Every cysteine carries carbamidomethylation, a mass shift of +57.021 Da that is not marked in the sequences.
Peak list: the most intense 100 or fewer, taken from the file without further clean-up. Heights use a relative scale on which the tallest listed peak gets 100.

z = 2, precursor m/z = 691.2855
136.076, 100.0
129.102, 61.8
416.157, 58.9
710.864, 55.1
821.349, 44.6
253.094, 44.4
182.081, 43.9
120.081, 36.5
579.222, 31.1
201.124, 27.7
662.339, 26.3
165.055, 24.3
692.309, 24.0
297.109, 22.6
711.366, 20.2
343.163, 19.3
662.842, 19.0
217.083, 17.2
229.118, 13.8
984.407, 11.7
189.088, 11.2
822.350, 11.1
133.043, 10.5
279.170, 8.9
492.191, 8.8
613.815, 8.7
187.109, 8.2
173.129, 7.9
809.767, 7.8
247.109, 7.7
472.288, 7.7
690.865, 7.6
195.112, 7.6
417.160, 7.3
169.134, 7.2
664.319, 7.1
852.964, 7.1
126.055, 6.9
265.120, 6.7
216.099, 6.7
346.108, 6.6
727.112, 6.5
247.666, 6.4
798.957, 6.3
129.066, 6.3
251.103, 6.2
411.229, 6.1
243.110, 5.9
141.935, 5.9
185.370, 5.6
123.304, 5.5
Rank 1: DHYYIEYTDY 0.99
Mods: none
Formula: C65H80N12O22
Monoisotopic mass: 1380.5510 Da
Error: +3.9 ppm
Share of listed intensity explained: 45%
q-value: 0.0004
From protein: Digestive cysteine proteinase 2 (LOC113494464, A0A7E5VJZ2)
Residues: 188-197
Organism: Trichoplusia ni
Residues whose order the peaks leave open: D1-H2, I5-E6
Labelled peaks:
136.076: imm. Y
416.157: b3
821.349: b6
253.094: b2
182.081: y1
579.222: b4
297.109: y2
217.083: int. TD
984.407: b7
189.088: int. TD-CO
822.350: b6+i
247.109: int. YT-H2O
417.160: b3+i
265.120: int. YT

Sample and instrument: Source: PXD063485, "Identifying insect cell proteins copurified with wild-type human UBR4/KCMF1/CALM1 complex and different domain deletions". The biological source of the sample is Trichoplusia ni. Experimental condition: strain: High Five cells; material: purified recombinant human UBR4/KCMF1/CALM1 complex with copurified insect proteins; extract: HisTrap affinity and size-exclusion purification. Protease used: Asp-N. Note that the data were acquired on Orbitrap Exploris 480 with HCD fragmentation.